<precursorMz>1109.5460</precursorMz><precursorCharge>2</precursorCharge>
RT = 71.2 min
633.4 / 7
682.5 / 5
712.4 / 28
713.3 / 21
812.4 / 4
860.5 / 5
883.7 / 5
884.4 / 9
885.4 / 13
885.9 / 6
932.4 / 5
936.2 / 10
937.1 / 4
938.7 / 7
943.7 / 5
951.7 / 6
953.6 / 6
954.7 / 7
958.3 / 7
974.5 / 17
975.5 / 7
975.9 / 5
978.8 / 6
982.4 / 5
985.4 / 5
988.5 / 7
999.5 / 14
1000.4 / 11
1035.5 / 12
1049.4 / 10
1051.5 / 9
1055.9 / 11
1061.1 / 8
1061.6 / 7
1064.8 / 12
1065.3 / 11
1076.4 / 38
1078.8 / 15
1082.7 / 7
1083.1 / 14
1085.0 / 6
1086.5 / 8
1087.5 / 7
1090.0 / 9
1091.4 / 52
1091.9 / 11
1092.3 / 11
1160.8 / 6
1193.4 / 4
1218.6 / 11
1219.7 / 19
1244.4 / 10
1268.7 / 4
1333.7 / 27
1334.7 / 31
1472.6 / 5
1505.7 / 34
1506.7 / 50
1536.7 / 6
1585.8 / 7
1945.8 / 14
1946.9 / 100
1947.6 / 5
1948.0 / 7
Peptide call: [+304.2071]-DIMVGGPYVVM[+15.9949]DSFDPR - 0.65 or [+304.2071]-SAAVLLDEDDGDPVEDPR at M+1 - 0.15
The evidence is split between these peptides.
Peaks accounted for, taking the likeliest candidate: 982.4: y8; 1244.4: y10; 974.5: b7; 1946.9: b15; 1536.7: y14-H2O; 1218.6: b9-H2O; 975.5: b7 iso1

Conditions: The sample was taken from Streptomyces formicae. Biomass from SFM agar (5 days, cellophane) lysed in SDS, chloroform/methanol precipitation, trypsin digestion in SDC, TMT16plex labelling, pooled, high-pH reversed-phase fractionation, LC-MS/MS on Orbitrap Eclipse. Experimental condition: material: whole-cell biomass; medium: SFM agar; time: 5 days growth. Proteins were subjected to digestion with trypsin. The instrument in this experiment was Orbitrap Eclipse; ions were fragmented by CID. Fragment m/z values are accurate only to about 0.5.